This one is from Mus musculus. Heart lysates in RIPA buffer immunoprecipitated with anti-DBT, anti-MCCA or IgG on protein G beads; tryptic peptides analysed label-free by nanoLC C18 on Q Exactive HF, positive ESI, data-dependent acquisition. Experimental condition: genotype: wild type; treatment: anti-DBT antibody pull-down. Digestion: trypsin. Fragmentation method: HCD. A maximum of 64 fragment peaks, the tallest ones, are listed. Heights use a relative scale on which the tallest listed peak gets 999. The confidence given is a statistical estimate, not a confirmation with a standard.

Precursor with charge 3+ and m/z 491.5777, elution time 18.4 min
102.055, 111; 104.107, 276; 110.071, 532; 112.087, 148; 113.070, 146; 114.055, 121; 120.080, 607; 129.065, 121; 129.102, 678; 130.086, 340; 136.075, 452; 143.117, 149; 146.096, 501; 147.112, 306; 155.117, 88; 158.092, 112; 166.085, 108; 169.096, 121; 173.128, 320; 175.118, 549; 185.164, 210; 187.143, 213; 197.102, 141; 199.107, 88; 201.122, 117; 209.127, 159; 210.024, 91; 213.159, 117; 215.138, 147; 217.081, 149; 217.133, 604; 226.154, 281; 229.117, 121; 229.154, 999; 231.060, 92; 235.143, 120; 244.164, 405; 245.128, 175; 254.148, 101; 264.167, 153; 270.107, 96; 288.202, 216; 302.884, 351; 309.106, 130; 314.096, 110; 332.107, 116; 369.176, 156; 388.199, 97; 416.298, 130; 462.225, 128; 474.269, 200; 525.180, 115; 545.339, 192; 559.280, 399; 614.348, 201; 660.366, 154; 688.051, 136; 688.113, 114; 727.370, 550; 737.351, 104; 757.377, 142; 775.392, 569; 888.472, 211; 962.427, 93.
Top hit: (+26)-NLDDTIDDEKLR, probability 90%
Calculated mass: 1471.7155 Da
Precursor error: -2.8 ppm
Explained intensity: 25%
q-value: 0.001
Protein: Polyadenylate-binding protein (Pabpc4, Q6PHQ9)
Location: 300-311
Organism: Mus musculus
Precursor neutral mass: 1471.711 Da
Stretches of unproven order: N1-L2, D4-T5
Fragment assignments: 102.055 [immonium E]; 112.087 [immonium R-17]; 113.070 [a1]; 158.092 [y1-17]; 175.118 [y1]; 226.154 [a2]; 254.148 [b2]; 264.167 [y4-18(2+)]; 288.202 [y2]; 314.096 [int(DDT-18)]; 332.107 [int(DDT)]; 369.176 [b3]; 388.199 [y6(2+)]; 416.298 [y3]; 545.339 [y4]; 660.366 [y5]; 757.377 [y6-18]; 775.392 [y6]; 888.472 [y7]